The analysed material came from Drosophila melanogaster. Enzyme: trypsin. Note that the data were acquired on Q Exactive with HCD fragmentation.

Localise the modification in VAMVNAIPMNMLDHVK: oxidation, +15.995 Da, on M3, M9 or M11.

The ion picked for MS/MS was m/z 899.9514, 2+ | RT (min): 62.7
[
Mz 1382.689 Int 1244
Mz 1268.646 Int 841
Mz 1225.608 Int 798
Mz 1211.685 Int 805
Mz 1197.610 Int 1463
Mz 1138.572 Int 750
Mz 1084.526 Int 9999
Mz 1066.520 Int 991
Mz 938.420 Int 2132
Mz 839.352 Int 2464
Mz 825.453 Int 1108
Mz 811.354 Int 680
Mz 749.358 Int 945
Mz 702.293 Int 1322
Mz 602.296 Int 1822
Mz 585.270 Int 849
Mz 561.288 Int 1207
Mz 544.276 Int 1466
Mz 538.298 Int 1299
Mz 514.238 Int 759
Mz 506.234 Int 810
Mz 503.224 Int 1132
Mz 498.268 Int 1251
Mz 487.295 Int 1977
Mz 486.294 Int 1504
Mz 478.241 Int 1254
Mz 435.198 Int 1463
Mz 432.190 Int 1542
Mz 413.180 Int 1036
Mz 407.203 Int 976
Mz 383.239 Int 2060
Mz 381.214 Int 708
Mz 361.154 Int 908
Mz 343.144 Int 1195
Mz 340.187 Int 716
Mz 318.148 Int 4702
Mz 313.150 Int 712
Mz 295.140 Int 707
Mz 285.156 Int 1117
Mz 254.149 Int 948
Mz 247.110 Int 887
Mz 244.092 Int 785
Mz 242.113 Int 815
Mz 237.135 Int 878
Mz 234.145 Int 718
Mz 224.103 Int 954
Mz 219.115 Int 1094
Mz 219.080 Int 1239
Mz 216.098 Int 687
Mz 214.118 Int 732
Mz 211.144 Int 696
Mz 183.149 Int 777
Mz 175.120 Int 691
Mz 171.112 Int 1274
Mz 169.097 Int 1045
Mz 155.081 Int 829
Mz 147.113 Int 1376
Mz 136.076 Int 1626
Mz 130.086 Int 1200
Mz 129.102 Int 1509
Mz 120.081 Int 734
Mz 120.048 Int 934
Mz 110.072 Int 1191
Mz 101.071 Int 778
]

The site of modification is M3; the peptide is VAM[Oxidation]VNAIPMNMLDHVK. It is M3, and not M9, that fits b3 at 318.148, b6 at 602.296 and y9 at 1084.526. The site that agrees with b3 at 318.148, b6 at 602.296 and y9 at 1084.526 is M3 and not M11.

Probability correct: 99%
Labelled peaks: 110.072 = H immonium; 129.102 = y1-H2O; 130.086 = y1-NH3; 147.113 = y1; 171.112 = b2; 254.149 = b3-CH4SO; 285.156 = internal VNA; 318.148 = b3; 343.144 = internal PMN; 361.154 = internal M[Oxidation]VN; 383.239 = y3; 432.190 = internal AM[Oxidation]VN; 498.268 = y4; 538.298 = b6-CH4SO; 585.270 = b6-NH3; 602.296 = b6; 702.293 = internal PMNMLD; 1066.520 = y9-H2O; 1084.526 = y9; 1197.610 = y10; 1268.646 = y11; 1382.689 = y12